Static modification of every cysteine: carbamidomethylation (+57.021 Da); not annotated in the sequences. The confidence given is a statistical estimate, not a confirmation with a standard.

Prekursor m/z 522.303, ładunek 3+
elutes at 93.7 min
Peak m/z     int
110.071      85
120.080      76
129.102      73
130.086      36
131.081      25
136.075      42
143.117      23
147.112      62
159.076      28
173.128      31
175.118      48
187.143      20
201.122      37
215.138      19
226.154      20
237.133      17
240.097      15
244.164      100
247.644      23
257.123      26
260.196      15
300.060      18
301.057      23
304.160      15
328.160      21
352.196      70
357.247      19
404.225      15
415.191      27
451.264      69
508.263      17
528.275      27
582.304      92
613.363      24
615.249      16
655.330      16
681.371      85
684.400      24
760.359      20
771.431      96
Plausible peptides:
* TLHVMVISAQQLPK | very strong
Modifications: none
Chemical formula: C70H121N19O19S
Bond coverage: 11 of 13
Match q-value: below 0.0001
Source protein: Phosphoinositide phospholipase C (PLCD1, A0A671YCM3)
Position in protein: 646-659
Precursor neutral mass: 1563.887 Da
Fragment matches: y1 at 147.112; y2 at 244.164; y3 at 357.247; y5 at 613.363; y6 at 684.400; y7 at 771.431; b2 at 215.138; b3 at 352.196; b4 at 451.264; b5 at 582.304; b6 at 681.371; y1-H2O at 129.102; y1-NH3 at 130.086; y2-H2O at 226.154; a2 at 187.143; internal SA-CO at 131.081; internal SA at 159.076; internal IS-CO at 173.128; internal IS at 201.122; internal HV at 237.133; internal QQ at 257.123; internal AQQ at 328.160; internal SAQQ at 415.191; H immonium at 110.071

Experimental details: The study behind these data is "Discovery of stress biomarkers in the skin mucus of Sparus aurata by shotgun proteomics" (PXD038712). The specimen is from Sparus aurata. Conditions of this sample: material: skin mucus; treatment: hypoxia. Protein digestion was performed with trypsin. Mass spectrometer: Q Exactive.